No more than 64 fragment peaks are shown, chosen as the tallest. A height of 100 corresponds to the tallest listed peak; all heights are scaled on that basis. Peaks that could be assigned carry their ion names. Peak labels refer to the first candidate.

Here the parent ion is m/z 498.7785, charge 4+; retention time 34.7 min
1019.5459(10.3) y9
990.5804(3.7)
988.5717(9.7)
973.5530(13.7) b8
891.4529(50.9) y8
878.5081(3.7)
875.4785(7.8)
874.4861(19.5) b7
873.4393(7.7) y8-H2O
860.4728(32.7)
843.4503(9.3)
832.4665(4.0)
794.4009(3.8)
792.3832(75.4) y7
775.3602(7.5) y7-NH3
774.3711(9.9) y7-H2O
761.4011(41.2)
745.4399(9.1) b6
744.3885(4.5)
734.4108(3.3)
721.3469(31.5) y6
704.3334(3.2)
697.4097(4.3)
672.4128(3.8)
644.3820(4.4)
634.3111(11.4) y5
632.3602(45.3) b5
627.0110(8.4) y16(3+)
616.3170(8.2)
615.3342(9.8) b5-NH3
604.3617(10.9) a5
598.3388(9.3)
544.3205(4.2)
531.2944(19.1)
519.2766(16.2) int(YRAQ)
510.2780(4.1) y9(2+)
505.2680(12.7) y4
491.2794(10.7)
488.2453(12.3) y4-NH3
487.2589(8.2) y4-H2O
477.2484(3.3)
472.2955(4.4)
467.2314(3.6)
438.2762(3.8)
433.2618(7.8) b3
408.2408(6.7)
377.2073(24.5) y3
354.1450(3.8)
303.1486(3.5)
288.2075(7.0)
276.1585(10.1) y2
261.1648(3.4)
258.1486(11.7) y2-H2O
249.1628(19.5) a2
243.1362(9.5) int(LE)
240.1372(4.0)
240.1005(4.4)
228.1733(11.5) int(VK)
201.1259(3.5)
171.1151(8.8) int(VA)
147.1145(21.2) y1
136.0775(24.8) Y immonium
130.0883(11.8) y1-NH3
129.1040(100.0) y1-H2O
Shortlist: {"LYRAQLEVKVASEQTEK": "secure"}
PTMs: none
Elemental formula: C87H146N24O29
Monoisotopic mass: 1991.0688 Da
Precursor mass error: +8.1 ppm
Matched intensity: 72%
Measured neutral mass: 1991.085 Da

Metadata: Sample source (organism): Homo sapiens. The enzyme used for digestion was trypsin. Fragmentation used: HCD.